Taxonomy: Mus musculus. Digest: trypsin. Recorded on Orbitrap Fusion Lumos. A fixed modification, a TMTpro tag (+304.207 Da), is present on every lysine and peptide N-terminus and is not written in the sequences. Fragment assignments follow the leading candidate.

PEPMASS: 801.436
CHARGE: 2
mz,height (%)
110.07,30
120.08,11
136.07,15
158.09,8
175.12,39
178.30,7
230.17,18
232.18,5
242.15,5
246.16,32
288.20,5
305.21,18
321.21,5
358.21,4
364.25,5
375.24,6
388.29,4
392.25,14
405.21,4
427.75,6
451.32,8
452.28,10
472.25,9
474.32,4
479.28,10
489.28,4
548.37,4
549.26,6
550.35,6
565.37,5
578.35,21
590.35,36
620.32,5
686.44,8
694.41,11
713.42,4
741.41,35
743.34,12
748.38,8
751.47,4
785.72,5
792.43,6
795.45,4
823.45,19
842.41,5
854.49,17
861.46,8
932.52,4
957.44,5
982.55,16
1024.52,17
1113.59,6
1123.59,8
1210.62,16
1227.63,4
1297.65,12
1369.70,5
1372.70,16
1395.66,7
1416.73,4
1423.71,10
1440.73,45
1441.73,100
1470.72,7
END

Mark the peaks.
158.09 is y(1)-17; 175.12 is y(1); 288.20 is y(2); 305.21 is tag ion; 358.21 is y(3)-17; 364.25 is a(1); 375.24 is y(3); 392.25 is b(1); 405.21 is int(YLQ); 472.25 is y(4)-17; 479.28 is b(2); 489.28 is y(4); 550.35 is a(3); 578.35 is b(3); 620.32 is y(5); 713.42 is a(4); 741.41 is b(4); 748.38 is y(6); 792.43 is precursor-18^2; 854.49 is b(5); 861.46 is y(7); 982.55 is b(6); 1024.52 is y(8); 1113.59 is b(7); 1123.59 is y(9); 1210.62 is y(10); 1227.63 is b(8); 1297.65 is b(9)-17

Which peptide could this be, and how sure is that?
SSVYLQMNSLR
P(correct): 0.99

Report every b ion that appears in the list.
b1, b2, b3, b4, b5, b6, b7 and b8.

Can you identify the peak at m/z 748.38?
The m/z 748.38 peak is y(6), meaning the last 6 residues (QMNSLR), charge 1+.

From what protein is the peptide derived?
Immunoglobulin heavy variable V6-5 (Ighv6-5, A0A0A6YWS9), residues 98 to 108; the same sequence is also encoded elsewhere (other genes: 1).